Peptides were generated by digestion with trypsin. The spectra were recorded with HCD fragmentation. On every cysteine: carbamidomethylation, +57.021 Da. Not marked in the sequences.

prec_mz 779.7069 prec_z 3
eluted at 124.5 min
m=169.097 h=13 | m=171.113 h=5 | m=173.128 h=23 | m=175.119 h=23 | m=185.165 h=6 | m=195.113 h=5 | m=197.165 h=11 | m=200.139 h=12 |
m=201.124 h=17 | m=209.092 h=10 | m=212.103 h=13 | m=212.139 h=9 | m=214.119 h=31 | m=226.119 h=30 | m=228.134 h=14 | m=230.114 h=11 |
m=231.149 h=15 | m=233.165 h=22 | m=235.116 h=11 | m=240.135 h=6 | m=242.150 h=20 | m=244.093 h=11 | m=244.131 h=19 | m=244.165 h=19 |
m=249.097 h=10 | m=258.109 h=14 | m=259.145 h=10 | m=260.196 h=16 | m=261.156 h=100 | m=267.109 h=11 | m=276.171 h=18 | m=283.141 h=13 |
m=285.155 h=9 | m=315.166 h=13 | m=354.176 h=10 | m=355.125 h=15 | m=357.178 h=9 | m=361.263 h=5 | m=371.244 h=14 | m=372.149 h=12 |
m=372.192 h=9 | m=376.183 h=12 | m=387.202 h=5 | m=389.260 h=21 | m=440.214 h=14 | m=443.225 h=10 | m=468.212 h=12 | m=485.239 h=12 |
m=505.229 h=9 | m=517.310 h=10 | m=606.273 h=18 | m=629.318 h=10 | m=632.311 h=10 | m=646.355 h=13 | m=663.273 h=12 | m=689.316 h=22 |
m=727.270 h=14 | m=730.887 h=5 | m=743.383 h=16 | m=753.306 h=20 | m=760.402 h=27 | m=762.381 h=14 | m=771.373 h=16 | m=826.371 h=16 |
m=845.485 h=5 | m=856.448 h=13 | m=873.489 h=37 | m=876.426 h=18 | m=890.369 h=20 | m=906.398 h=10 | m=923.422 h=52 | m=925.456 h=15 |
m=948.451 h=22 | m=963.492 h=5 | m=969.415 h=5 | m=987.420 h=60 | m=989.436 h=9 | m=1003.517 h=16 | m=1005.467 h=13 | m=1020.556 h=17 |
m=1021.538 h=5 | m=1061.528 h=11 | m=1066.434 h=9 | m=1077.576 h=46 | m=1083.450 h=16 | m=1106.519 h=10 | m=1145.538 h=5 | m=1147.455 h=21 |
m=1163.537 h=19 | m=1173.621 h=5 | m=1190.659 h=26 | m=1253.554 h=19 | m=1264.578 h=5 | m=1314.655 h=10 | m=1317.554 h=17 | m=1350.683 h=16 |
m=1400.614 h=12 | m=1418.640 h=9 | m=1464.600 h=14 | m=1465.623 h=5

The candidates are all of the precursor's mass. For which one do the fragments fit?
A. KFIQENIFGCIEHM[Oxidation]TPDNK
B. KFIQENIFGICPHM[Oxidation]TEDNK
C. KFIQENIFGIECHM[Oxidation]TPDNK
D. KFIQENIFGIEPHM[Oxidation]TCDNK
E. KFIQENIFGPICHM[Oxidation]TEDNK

B, that is, KFIQENIFGICPHM[Oxidation]TEDNK. Matched b and y ions per candidate: 14 for A, 19 for B, 14 for C, 14 for D and 16 for E.

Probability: 99%
Assignments: {"171.113": "internal GI", "200.139": "internal NI-CO", "228.134": "internal NI", "230.114": "internal QE-CO", "242.150": "internal IQ", "244.093": "internal EN", "244.131": "y2-NH3", "258.109": "internal QE", "259.145": "b2-NH3", "261.156": "y2", "276.171": "b2", "315.166": "b5-NH3²⁺", "357.178": "internal ENI", "361.263": "a3", "371.244": "b3-H2O", "372.149": "internal QEN", "372.192": "b6-NH3²⁺", "376.183": "y3", "389.260": "b3", "485.239": "internal IQEN", "505.229": "y4", "517.310": "b4", "606.273": "y5", "646.355": "b5", "689.316": "y6-CH4SO", "727.270": "internal PHM[Oxidation]TED", "743.383": "b6-NH3", "753.306": "y6", "760.402": "b6", "826.371": "y7-CH4SO", "845.485": "a7", "856.448": "b7-NH3", "873.489": "b7", "890.369": "y7", "923.422": "y8-CH4SO", "969.415": "y8-H2O", "987.420": "y8", "1003.517": "b8-NH3", "1020.556": "b8", "1077.576": "b9", "1083.450": "y9-CH4SO", "1147.455": "y9", "1173.621": "b10-NH3", "1190.659": "b10", "1253.554": "y11-CH4SO", "1317.554": "y11", "1350.683": "b11"}